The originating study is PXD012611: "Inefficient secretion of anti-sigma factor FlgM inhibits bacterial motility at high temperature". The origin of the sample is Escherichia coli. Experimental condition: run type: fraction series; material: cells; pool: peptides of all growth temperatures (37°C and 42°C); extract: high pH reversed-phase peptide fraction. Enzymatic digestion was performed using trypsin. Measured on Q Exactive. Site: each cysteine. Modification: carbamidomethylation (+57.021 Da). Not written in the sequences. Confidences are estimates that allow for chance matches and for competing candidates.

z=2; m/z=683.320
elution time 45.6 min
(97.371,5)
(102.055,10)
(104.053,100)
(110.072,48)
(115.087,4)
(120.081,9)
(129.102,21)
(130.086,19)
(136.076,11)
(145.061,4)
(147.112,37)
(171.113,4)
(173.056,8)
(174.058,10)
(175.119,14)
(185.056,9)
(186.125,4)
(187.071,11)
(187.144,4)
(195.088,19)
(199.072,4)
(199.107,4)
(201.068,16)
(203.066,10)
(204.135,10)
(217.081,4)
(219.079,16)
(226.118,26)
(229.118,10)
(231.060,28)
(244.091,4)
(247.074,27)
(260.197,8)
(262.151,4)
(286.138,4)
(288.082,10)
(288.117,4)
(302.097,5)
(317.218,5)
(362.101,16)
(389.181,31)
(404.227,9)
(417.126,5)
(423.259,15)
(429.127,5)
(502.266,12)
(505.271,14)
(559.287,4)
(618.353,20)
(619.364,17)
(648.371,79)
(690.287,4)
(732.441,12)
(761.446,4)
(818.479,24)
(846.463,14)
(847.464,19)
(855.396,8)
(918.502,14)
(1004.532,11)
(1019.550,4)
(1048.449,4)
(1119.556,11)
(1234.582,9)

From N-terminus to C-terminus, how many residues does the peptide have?
A total of 12 residues.

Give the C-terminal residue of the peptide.
Lysine (K).

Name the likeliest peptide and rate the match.
MDN[+0.9840]GEGLPQYIK (99%)

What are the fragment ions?
ion	m/z
M immonium	104.053
y5	648.371
y1	147.112
internal-PQY	389.181
internal-DN[+0.9840]	231.060
b2	247.074
internal-PQ	226.118
y7	818.479
y1-H2O	129.102
y1-NH3	130.086
b3	362.101
a2	219.079
y3	423.259
internal-LPQY	502.266
y9	1004.532
internal-GE	187.071
y10	1119.556
Y immonium	136.076
internal-DN[+0.9840]G	288.082
E immonium	102.055
internal-DN[+0.9840]-CO	203.066
y11	1234.582
internal-N[+0.9840]G	173.056
y2	260.197
internal-N[+0.9840]GE	302.097
internal-DN[+0.9840]GE	417.126
internal-GEG	244.091
internal-N[+0.9840]G-CO	145.061
y6	761.446
internal-GL	171.113

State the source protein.
Fumarate hydratase class I, aerobic (fumA, Q8X4P8), residues 404 to 415.

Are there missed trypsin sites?
No site was missed.

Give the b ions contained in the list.
b2 and b3.

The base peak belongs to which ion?
The peak at m/z 104.053 is assigned to M immonium, which represents the immonium ion of methionine.